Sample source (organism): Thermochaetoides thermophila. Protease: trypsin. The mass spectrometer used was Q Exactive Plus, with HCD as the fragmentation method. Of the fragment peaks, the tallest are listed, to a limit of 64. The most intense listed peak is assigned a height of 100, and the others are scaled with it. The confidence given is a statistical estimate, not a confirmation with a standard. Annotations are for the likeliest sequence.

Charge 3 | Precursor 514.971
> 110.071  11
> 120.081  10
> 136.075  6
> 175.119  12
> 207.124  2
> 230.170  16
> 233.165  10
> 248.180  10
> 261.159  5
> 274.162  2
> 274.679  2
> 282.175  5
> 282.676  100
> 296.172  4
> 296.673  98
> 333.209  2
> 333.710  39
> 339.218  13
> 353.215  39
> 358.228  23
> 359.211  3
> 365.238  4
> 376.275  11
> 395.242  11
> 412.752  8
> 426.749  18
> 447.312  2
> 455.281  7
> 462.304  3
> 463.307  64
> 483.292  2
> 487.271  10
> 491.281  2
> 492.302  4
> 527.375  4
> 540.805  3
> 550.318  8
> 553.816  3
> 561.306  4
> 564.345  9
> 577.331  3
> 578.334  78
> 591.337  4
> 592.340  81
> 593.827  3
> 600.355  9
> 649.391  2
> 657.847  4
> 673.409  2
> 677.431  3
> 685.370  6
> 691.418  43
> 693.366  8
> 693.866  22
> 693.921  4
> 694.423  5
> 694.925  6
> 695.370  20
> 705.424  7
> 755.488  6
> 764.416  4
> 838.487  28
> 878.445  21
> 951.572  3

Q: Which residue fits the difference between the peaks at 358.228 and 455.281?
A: The spacing of 97.053 matches proline (P), whose residue mass is 97.053.

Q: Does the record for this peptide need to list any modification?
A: Yes. Modification list: a TMT 6/10/11-plex tag on the N-terminus, deamidation on N7 and a TMT 6/10/11-plex tag on K9.

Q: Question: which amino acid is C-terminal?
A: It is lysine (K).

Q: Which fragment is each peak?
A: y1 = 376.28 | y2 = 463.31 | y3 = 578.33 | y4 = 691.42 | y5 = 838.49 | y6 = 951.57 | b1 = 358.23 | b2 = 455.28 | b3 = 592.34 | b3(2+) = 296.67 | b4 = 705.42 | b4(2+) = 353.22 | b5(2+) = 426.75 | b6(2+) = 483.29 | b7(2+) = 540.81 | y3-NH3 = 561.31 | y4-H2O = 673.41 | a3 = 564.35 | a4 = 677.43 | IF-CO internal = 233.17 | IF internal = 261.16 | Imm-H = 110.07 | Imm-F = 120.08 | tag ion = 230.17

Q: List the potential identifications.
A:
  [TMT6plex]-QPHIFLN[Deamidated]SK[TMT6plex] - 0.99